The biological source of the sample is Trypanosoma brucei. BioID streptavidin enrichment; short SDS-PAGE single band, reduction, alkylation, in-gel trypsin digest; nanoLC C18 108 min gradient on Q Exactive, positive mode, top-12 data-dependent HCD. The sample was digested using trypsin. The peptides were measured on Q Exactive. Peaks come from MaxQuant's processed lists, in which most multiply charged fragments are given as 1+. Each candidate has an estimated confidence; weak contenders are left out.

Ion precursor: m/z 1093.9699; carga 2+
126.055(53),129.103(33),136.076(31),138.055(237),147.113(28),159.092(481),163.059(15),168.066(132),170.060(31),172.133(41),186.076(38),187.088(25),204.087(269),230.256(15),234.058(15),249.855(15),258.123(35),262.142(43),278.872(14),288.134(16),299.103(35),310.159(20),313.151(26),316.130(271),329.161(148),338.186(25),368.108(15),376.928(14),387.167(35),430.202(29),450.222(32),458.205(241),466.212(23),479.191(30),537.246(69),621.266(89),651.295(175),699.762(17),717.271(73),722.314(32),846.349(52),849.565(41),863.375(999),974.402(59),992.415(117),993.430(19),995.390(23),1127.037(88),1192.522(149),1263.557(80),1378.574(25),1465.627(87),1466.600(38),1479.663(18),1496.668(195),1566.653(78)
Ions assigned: 147.113: y1 +K; 262.142: y2 +D; 450.222: y4 +ST; 537.246: y5 +S; 651.295: y6 +N; 863.375: y8 +PD; 992.415: y9 +E; 1192.522: y11 +VT; 1263.557: y12 +A; 1378.574: y13 +D; 1465.627: y14 +S; 1566.653: y15 +T; 329.161: b3 +AAW; 458.205: b4 +E; 621.266: b5 +Y; 722.314: b6 +T; 129.103: y1-H2O; 846.349: y8-NH3; 974.402: y9-H2O; 258.123: int AW; 288.134: int WE-CO; 316.130: int WE; 387.167: int AWE; 479.191: int WEY; 136.076: immonium Y; 159.092: immonium W
Interpretation: AAWEYTSDAVTEPDNSSTDK, probability 0.99
Modified residues: none; Chemical formula: C92H135N23O39; Theoretical neutral mass: 2185.9288 Da; Precursor error: -1.6 ppm; Species: Trypanosoma brucei; Measured neutral mass: 2185.925 Da; Order taken from the database: A1-W3, V10-T11, P13-D14, S17-T18